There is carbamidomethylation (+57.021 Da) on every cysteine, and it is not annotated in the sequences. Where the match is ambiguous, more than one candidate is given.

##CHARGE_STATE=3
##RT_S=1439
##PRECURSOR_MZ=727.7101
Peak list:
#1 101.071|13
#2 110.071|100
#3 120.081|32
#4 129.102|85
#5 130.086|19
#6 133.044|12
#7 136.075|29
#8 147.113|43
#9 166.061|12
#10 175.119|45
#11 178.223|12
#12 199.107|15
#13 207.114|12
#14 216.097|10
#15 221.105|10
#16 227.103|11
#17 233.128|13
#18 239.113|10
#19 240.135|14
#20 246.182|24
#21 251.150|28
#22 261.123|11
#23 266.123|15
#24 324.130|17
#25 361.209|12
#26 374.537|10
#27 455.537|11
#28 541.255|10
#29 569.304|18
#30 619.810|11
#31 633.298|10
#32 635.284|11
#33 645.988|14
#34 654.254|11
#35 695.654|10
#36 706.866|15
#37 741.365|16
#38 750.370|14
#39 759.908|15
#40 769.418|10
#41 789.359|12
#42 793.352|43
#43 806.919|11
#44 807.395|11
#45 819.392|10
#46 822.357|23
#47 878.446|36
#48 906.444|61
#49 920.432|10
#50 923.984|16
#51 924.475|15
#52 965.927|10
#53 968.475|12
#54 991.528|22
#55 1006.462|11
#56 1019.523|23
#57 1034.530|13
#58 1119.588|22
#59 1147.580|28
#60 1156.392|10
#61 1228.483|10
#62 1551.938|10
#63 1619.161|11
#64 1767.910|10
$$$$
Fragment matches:
imm. H	110.071
y1-H2O+	129.102
b8+	906.444
b7+	793.352
y1+	147.113
a8+	878.446
imm. F	120.081
internal-IH	251.150
b10+	1147.580
y2+	246.182
b9+	1019.523
a10+	1119.588
a9+	991.528
y1-NH3+	130.086
y5+	569.304
internal-HAD	324.130
b13-H2O++	741.365
b12++	706.866
internal-QH	266.123
b13++	750.370
y9+	1034.530
imm. Q	101.071
b17++	968.475
a2+	207.114
y3+	361.209
b14++	806.919
internal-QS	216.097
y7+	769.418
Top candidate: SFNRSSNLIQHQSIHADVK (0.99)
Formula: C93H149N31O30
Error: -0.1 ppm
Backbone bonds with an ion: 10 of 18
Observed mass: 2180.108 Da

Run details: Sample conditions: run type: standard. The spectra were recorded with HCD fragmentation. Origin: chemical peptide synthesis.